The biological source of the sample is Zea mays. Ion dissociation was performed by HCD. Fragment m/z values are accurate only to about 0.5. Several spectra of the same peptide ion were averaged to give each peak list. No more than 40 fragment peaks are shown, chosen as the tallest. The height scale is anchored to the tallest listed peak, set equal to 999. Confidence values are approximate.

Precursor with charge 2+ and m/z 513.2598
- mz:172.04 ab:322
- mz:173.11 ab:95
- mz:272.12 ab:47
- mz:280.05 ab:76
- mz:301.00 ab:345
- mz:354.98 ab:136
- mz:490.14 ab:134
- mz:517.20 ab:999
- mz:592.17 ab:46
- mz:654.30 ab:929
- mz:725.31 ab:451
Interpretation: GNEAHAASIR (prob. 90%)
Formula: C41H68N16O15
Theoretical neutral mass: 1024.5050 Da
Matched intensity: 89%
Order taken from the database: G1-N2, A6-R10
Annotated peaks:
b2 172.04
b3 301.00
b4-NH3 354.98
y5 517.20
y6 654.30
y7 725.31